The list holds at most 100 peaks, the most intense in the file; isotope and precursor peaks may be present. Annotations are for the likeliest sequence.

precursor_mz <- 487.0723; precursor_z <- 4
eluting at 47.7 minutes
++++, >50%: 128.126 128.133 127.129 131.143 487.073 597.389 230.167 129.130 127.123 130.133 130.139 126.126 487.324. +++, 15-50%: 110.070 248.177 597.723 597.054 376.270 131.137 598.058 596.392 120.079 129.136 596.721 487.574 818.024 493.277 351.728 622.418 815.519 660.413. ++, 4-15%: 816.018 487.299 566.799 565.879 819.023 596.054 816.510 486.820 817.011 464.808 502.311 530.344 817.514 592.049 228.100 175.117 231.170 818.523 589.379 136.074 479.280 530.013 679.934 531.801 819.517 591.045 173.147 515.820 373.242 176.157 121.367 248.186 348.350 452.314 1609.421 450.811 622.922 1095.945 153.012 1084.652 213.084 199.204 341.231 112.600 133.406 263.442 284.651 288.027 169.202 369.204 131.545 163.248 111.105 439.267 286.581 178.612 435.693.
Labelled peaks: y1 +K[+229.1629] (376.27); y3 +NV (589.38); y4 +A (660.41); y6++ +LK[+229.1629] (565.88); y7++ +L (622.42); y8++ +D (679.93); b2++ +[+229.1629]-K[+229.1629]D (351.73); b3 +L (815.52); b4++ +L (464.81); precursor++++ (487.07); whole tag (230.17); reporter (126.13); reporter (127.12); reporter (127.13); reporter (128.13); reporter (128.13); reporter (129.13); reporter (129.14); reporter (130.13); reporter (130.14); reporter (131.14); reporter (131.14); whole tag isotope (231.17); precursor++++ isotope (487.32); precursor++++ 2nd isotope (487.57); y7++ isotope (622.92)
Leading candidate: [+229.1629]-K[+229.1629]DLLK[+229.1629]ANVK[+229.1629] 0.99
PTMs: a TMT 6/10/11-plex tag on the N-terminus, a TMT 6/10/11-plex tag on K1, a TMT 6/10/11-plex tag on K5 and a TMT 6/10/11-plex tag on K9 | Elemental formula: C78[13C]16H165N17[15N]4O21 | Monoisotopic mass: 1944.2907 Da | Precursor error: -15.7 ppm | Matched intensity: 57% | Cleavages seen: 7 of 8 | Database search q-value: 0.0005 | Organism: Mus musculus

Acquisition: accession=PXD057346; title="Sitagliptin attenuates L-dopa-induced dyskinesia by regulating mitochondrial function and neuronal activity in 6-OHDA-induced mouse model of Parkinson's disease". This one is from Mus musculus. Conditions of this sample: run type: fraction series; material: striatum; mixed conditions: vehicle + L-dopa and sitagliptin + L-dopa; fraction: fraction 09. Enzyme used for proteolysis: trypsin. Fragmentation was carried out by HCD, with Orbitrap Exploris 240 as the instrument.